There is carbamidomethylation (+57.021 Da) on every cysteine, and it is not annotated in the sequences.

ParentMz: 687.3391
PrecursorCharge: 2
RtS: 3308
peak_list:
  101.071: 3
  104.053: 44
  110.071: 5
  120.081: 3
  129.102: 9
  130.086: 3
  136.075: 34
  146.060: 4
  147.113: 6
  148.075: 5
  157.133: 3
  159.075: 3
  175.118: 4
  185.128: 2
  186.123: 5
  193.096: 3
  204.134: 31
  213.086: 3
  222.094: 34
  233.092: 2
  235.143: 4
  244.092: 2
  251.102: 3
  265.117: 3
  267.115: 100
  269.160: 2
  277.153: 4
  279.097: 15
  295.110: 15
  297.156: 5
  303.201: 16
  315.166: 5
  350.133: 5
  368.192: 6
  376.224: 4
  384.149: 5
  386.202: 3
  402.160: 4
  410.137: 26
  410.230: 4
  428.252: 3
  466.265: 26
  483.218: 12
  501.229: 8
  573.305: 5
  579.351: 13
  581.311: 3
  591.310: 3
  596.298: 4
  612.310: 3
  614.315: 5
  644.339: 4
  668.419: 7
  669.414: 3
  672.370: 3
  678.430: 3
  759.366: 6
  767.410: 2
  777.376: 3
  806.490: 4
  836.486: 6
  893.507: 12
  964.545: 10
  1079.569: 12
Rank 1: MYDAGGTVIYVGK (very strong, 99%)
Modifications: none
Chemical formula: C62H96N14O19S
Mass error: -4.4 ppm
Intensity explained: 69%
Cleavages seen: 9 of 12
Measured neutral mass: 1372.664 Da
Stretches of unproven order: M1-Y2, G6-V8
Labelled peaks: 104.053 -> imm. M, 129.102 -> y1-H2O+, 130.086 -> y1-NH3+, 136.075 -> imm. Y, 147.113 -> y1+, 159.075 -> internal GT, 186.123 -> y2-H2O+, 204.134 -> y2+, 244.092 -> internal DAG, 251.102 -> internal YD-CO, 267.115 -> a2+, 277.153 -> internal IY, 279.097 -> internal YD, 295.110 -> b2+, 303.201 -> y3+, 315.166 -> internal GGTV, 350.133 -> internal YDA, 376.224 -> internal VIY, 410.137 -> b3+, 410.230 -> y8-NH3++, 466.265 -> y4+, 579.351 -> y5+, 836.486 -> y8+, 893.507 -> y9+, 964.545 -> y10+, 1079.569 -> y11+

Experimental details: Protease: trypsin. The spectra come from Q Exactive HF, and fragmentation was by HCD.